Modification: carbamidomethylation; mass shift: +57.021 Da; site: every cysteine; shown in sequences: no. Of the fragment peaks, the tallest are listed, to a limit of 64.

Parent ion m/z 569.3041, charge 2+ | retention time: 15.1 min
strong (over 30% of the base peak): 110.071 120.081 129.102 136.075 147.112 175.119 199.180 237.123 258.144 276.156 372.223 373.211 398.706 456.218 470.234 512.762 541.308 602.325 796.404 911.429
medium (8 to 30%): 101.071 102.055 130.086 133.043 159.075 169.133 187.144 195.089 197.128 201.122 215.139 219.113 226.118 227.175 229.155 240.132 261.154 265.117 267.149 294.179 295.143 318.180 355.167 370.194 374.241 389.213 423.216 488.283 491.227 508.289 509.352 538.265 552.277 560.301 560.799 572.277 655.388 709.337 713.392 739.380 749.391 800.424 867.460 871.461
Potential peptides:
* LLDGHNVVDR, 99%
Modifications: none | Calculated mass: 1136.5938 Da | Backbone bonds with an ion: 8 of 9 | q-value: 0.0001 | Order not fixed by the main ion series: V8-D9
Assignments:
y1 175.119
y3 389.213
y4 488.283
y5 602.325
y6 739.380
y6^2+ 370.194
y7 796.404
y7^2+ 398.706
y8 911.429
y8^2+ 456.218
y9^2+ 512.762
b2 227.175
b7 749.391
a2 199.180
precursor-18^2+ 560.301
imm. H 110.071
precursor-18^2+ isotope 560.799

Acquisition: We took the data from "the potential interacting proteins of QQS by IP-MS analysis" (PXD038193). Taxon: Arabidopsis thaliana. Cleavage enzyme: trypsin. Run on LTQ, fragmented with HCD.